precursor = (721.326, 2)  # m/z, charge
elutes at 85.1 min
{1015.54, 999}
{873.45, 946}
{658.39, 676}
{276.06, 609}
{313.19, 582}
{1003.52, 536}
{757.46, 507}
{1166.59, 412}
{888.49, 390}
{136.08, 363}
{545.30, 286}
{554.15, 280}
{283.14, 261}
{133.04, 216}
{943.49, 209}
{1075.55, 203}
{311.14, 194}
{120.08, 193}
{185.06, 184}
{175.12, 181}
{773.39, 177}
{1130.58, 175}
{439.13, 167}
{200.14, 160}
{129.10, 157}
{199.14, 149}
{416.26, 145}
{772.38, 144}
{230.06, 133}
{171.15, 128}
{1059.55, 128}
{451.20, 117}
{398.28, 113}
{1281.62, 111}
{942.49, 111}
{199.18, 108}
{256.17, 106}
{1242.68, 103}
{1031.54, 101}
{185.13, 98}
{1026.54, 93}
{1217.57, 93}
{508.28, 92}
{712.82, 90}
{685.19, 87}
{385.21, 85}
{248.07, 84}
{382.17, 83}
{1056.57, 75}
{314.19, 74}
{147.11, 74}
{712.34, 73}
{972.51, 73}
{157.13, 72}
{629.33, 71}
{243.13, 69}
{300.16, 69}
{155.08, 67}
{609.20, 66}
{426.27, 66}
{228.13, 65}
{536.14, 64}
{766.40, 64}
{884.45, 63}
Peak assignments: y1+ +R = 175.12, y3+ +QL = 416.26, y4+ +E = 545.30, y5+ +L = 658.39, y6+ +V = 757.46, y7+ +M = 888.49, y8+ +D = 1003.52, y9+ +Y = 1166.59, y10+ +D = 1281.62, b2+ +C(cam)D = 276.06, b3+ +Y = 439.13, b4+ +D = 554.15, b5+ +M = 685.19, b4-H2O+ = 536.14, a1+ = 133.04, a2+ = 248.07, parent-NH3++ = 712.82, internal LE = 243.13, imm Y = 136.08
Leading candidate: C(cam)DYDMVLEQLR [0.99]
Chemical formula: C60H96N16O21S2; Bonds covered: 9 of 10; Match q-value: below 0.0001; Precursor neutral mass: 1440.637 Da; Residues whose order the peaks leave open: Q9-L10

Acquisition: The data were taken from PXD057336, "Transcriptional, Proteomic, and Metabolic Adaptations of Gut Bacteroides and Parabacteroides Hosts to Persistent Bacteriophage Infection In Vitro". The digesting enzyme was trypsin. The fragmentation method was HCD, and the measurements were made on Orbitrap Exploris 480.